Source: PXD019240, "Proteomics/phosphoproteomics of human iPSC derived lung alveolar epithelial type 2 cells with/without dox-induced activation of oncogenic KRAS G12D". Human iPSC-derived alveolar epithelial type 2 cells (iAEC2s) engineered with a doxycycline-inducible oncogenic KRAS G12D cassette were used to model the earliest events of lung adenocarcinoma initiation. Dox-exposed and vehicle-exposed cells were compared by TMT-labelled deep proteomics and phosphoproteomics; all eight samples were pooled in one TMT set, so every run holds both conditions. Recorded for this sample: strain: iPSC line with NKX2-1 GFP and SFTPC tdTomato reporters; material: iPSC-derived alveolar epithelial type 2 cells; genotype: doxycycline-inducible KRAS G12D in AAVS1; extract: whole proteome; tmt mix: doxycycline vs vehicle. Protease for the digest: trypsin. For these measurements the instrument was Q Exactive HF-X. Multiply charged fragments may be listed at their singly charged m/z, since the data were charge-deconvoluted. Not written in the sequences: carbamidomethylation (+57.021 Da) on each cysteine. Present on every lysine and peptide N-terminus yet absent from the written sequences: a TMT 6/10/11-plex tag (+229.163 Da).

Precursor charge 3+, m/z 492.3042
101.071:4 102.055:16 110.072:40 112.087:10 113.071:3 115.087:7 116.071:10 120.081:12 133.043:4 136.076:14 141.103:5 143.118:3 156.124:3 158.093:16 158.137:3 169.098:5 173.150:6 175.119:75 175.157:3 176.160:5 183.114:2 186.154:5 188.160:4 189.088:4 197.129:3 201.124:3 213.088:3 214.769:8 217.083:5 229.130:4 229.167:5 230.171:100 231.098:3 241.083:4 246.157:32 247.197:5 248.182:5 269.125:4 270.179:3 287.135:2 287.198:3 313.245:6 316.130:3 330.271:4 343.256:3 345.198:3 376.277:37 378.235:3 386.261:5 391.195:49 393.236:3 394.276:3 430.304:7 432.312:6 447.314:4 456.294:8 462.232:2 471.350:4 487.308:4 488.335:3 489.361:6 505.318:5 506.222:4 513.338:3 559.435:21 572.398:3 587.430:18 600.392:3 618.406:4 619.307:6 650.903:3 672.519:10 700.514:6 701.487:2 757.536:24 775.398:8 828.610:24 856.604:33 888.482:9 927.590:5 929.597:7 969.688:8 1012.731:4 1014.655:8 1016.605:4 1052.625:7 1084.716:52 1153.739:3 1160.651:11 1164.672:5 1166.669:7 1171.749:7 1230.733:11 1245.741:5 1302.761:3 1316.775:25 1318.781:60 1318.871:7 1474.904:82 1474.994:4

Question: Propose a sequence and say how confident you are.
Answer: KLGVIDSER, probability 0.99

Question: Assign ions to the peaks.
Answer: 175.119 (y1); 391.195 (y3); 506.222 (y4); 619.307 (y5); 775.398 (y7); 888.482 (y8); 587.430 (b1); 700.514 (b2); 757.536 (b3); 856.604 (b4); 969.688 (b5); 1084.716 (b6); 1171.749 (b7); 650.903 (b8++); 158.093 (y1-NH3); 287.135 (y2-NH3); 1153.739 (b7-H2O); 559.435 (a1); 672.519 (a2); 828.610 (a4); 1474.904 (parent); 102.055 (immonium E); 112.087 (immonium R-NH3); 230.171 (cleaved tag)

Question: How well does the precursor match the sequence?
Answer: Calc. m/z 492.3046, error -0.9 ppm.